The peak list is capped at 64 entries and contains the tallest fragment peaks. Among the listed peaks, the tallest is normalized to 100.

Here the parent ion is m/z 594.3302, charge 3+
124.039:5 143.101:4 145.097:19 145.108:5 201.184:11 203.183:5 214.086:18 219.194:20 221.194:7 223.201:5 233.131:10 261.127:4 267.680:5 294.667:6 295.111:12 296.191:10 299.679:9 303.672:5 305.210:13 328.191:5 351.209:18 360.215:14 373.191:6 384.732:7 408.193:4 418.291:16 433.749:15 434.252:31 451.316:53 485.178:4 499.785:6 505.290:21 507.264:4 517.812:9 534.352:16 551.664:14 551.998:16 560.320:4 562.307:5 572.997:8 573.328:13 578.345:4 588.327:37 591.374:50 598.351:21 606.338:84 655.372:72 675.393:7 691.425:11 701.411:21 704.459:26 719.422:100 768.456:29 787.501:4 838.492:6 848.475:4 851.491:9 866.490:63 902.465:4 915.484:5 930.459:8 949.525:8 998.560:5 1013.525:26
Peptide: (+304.21)-EATIFM(+15.99)LGM(+15.99)K(+304.21)
Posterior probability: 0.99
Mods: an iTRAQ 8-plex tag on the N-terminus, oxidation on M6, oxidation on M9 and an iTRAQ 8-plex tag on K10; Elemental formula: C65[13C]14H133N17[15N]2O22S2; Calculated monoisotopic mass: 1779.9724 Da; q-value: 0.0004; Neutral mass: 1779.969 Da
Labelled peaks:
233.13,int(M(+15.99)L-CO)
261.13,int(M(+15.99)L)
267.68,y2-CH4SO^2
295.11,int(FM(+15.99))
296.19,y3-CH4SO^2
299.68,y2^2
305.21,intact tag
328.19,y3^2
384.73,y4^2
408.19,int(IFM(+15.99))
434.25,b1
451.32,y1
505.29,b2
534.35,y2-CH4SO
573.00,precursor-CH4SO^3
573.33,precursor-CH4SO^3 13C
578.35,a3
588.33,y7^2
591.37,y3-CH4SO
598.35,y2
606.34,b3
655.37,y3
691.43,a4
701.41,b4-H2O
704.46,y4-CH4SO
719.42,b4
768.46,y4
838.49,a5
848.48,b5-H2O
851.49,y5-CH4SO
866.49,b5
915.48,y5
949.53,b6-CH4SO
998.56,y6-CH4SO
1013.53,b6

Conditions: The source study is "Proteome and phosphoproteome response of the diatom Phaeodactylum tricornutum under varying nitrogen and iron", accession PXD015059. Organism(s): Phaeodactylum tricornutum. The digest was prepared with trypsin. Acquisition instrument: LTQ Orbitrap Velos.